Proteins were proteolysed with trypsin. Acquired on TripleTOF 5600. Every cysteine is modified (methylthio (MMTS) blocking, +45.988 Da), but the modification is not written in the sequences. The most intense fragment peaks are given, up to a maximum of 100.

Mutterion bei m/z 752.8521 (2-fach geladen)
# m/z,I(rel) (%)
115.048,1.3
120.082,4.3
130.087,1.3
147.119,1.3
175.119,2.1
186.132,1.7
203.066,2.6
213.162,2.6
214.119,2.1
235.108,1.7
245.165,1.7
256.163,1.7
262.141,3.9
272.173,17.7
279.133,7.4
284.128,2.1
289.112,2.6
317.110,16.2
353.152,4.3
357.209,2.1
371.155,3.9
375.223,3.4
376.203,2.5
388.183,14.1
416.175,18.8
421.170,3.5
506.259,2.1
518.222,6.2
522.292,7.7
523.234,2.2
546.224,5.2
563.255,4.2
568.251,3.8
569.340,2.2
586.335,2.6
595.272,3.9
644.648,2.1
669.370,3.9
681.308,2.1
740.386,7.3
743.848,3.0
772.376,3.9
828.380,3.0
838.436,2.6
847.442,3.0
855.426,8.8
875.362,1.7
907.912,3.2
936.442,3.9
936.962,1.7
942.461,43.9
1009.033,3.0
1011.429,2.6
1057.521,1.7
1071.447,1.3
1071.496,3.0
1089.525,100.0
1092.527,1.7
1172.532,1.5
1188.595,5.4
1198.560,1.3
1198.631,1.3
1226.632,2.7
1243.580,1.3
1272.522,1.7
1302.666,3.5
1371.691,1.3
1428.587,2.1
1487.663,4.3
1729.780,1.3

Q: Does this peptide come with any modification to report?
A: Modifications to report: none.

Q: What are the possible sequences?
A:
1. SDNVFSDAFFLDK - very high, 99%

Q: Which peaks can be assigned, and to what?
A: 262.141 is y2 | 375.223 is y3 | 522.292 is y4 | 669.370 is y5 | 740.386 is y6 | 855.426 is y7 | 942.461 is y8 | 1089.525 is y9 | 1188.595 is y10 | 1302.666 is y11 | 203.066 is b2 | 317.110 is b3 | 416.175 is b4 | 563.255 is b5 | 1243.580 is b11 | 130.087 is y1-NH3 | 357.209 is y3-H2O | 1071.496 is y9-H2O | 546.224 is b5-NH3 | 289.112 is a3 | 388.183 is a4 | 743.848 is parent-H2O 2+ | 214.119 is int NV | 235.108 is int FS | 421.170 is int FSDA | 120.082 is Imm-F

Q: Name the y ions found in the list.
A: y2, y3, y4, y5, y6, y7, y8, y9, y10 and y11.